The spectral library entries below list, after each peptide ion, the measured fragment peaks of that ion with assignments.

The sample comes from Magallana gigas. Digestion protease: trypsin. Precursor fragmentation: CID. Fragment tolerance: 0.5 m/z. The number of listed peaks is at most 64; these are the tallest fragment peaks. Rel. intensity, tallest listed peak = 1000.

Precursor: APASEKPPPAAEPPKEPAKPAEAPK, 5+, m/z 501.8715
<pre>
    (199.2, 25)
    (239.3, 39)
    (244.2, 29) y2
    (306.8, 77)
    (345.3, 22)
    (374.6, 36)
    (379.7, 47)
    (388.2, 175)
    (389.0, 26)
    (389.9, 40)
    (436.4, 30)
    (445.1, 30)
    (454.2, 257) y13 3+
    (454.9, 54)
    (455.7, 25)
    (456.7, 22)
    (457.5, 49)
    (468.6, 40)
    (480.9, 39)
    (481.7, 170)
    (483.2, 33)
    (484.4, 180)
    (485.5, 25)
    (486.4, 30)
    (488.0, 1000)
    (489.1, 35)
    (490.1, 58)
    (492.3, 41)
    (492.9, 67)
    (493.5, 76)
    (513.6, 23)
    (541.4, 28)
    (544.3, 27)
    (545.0, 24)
    (557.3, 68)
    (559.1, 27)
    (564.8, 27)
    (567.8, 242)
    (574.1, 74)
    (577.0, 145) y17 3+
    (577.6, 33)
    (581.0, 94)
    (584.4, 24) b6
    (585.5, 725)
    (589.6, 29)
    (595.4, 23)
    (609.2, 26)
    (609.8, 236)
    (612.4, 50) y6
    (632.1, 26)
    (641.7, 99) y19 3+
    (646.5, 31)
    (647.5, 51)
    (654.0, 114)
    (657.5, 23)
    (680.7, 86) y13 2+
    (681.5, 24)
    (747.5, 80)
    (748.6, 38)
    (760.3, 35)
    (774.5, 38)
    (775.5, 110)
    (776.5, 30)
    (785.5, 116)
</pre>
Match probability: 98%

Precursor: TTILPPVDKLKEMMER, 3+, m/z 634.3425
<pre>
    (298.2, 41) b3-H2O
    (316.1, 21) b3
    (401.2, 12)
    (411.2, 14)
    (412.6, 11)
    (429.2, 31) b4
    (477.2, 12)
    (486.0, 31)
    (491.8, 96) y12 3+
    (522.0, 13)
    (526.4, 35) b5
    (529.5, 13)
    (535.6, 41)
    (545.6, 32)
    (567.2, 79)
    (568.5, 13)
    (576.7, 11)
    (597.2, 15)
    (599.8, 21)
    (600.4, 17)
    (601.1, 11)
    (602.7, 16)
    (611.1, 17)
    (613.9, 219)
    (616.4, 15)
    (617.3, 11)
    (619.9, 12)
    (622.6, 25)
    (623.7, 12)
    (625.0, 13)
    (667.9, 35)
    (668.6, 26) b12 2+
    (670.1, 46)
    (688.6, 31) y11 2+
    (695.3, 12)
    (709.1, 13)
    (715.0, 13)
    (722.3, 13)
    (723.2, 13)
    (724.2, 27)
    (727.8, 16)
    (728.5, 20)
    (732.7, 81)
    (733.6, 16)
    (737.2, 1000) y12 2+
    (738.2, 12)
    (757.8, 10)
    (774.2, 10)
    (782.2, 49)
    (783.1, 12)
    (784.7, 16)
    (793.7, 331) y13 2+
    (796.2, 34)
    (846.7, 21)
    (850.2, 412) y14 2+
    (903.3, 11)
</pre>
Match probability: 99%

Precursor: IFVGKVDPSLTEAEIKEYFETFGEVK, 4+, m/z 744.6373
<pre>
    (432.3, 93) y4
    (579.4, 207) y5
    (580.1, 68)
    (619.8, 72)
    (635.0, 150)
    (635.9, 61)
    (640.9, 90) y16 3+
    (643.8, 96) b12 2+
    (644.7, 66)
    (679.4, 122) b13 2+
    (680.4, 236) y6
    (681.5, 64) y6 13C
    (689.2, 85)
    (723.2, 100) b19 3+
    (728.1, 61)
    (729.4, 75)
    (734.6, 77)
    (735.4, 107)
    (736.1, 61)
    (759.5, 67) b7
    (790.9, 64)
    (791.5, 108) b15-H2O 2+ or y7-H2O
    (794.1, 73)
    (799.8, 150)
    (800.8, 187)
    (801.6, 112)
    (807.6, 71)
    (809.3, 233) y7
    (810.3, 219)
    (836.8, 206)
    (843.0, 209)
    (845.7, 287) y14 2+
    (867.0, 149)
    (868.1, 107)
    (873.0, 98) y23 3+
    (883.6, 159)
    (894.2, 98)
    (899.2, 60)
    (900.1, 567)
    (901.0, 122)
    (905.2, 68)
    (906.2, 1000) y24 3+
    (910.0, 101) y15 2+
    (910.8, 113)
    (921.5, 64)
    (929.3, 304) b17 2+
    (930.1, 67)
    (937.9, 64)
    (938.7, 67)
    (943.5, 135) b9
    (944.3, 106)
    (949.2, 75)
    (956.4, 110) y8
    (957.5, 63) y8 13C
    (960.5, 126) y16 2+
    (961.2, 132)
    (1010.9, 586) b18 2+
    (1011.7, 68)
    (1056.6, 61) b10
    (1084.0, 96) b19 2+
    (1084.8, 111)
    (1148.9, 128) b20 2+
    (1149.7, 93)
    (1190.5, 96)
</pre>
Match probability: 99%

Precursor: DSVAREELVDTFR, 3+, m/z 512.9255
<pre>
    (284.1, 83)
    (302.3, 96) b3
    (310.1, 80)
    (319.2, 157)
    (367.9, 81)
    (379.3, 87)
    (384.4, 75)
    (394.3, 70) b7 2+
    (401.5, 66)
    (423.4, 161) y3
    (424.9, 78)
    (436.8, 60)
    (441.8, 194)
    (444.0, 92)
    (450.8, 464) b8 2+
    (458.0, 182)
    (465.8, 60)
    (486.3, 139)
    (491.4, 340) b9-H2O 2+
    (493.3, 343)
    (494.5, 151)
    (495.3, 60)
    (500.3, 1000) b9 2+
    (501.0, 627)
    (502.0, 65)
    (503.7, 118)
    (504.7, 72)
    (505.4, 65)
    (520.4, 119) y4-H2O
    (523.6, 145)
    (538.4, 943) y4
    (557.8, 98) b10 2+
    (583.0, 130) y9 2+
    (596.9, 116)
    (597.5, 89)
    (599.4, 69)
    (604.6, 60)
    (608.5, 80) b11 2+
    (609.5, 183)
    (618.5, 827) y10 2+
    (619.4, 83)
    (621.4, 283)
    (622.4, 86)
    (636.7, 134)
    (637.5, 479) y5
    (638.4, 81) y5 13C
    (646.9, 229)
    (647.6, 223)
    (654.1, 819)
    (655.1, 126)
    (658.7, 150)
    (661.6, 208)
    (668.0, 575) y11 2+
    (702.8, 99)
    (703.5, 63)
    (711.7, 472) y12 2+
    (712.6, 76)
    (716.9, 71)
    (717.7, 76)
    (750.6, 61) y6
    (787.5, 94) b7
    (801.4, 90)
    (882.6, 69) b8-H2O
    (900.6, 337) b8
</pre>
Match probability: 99%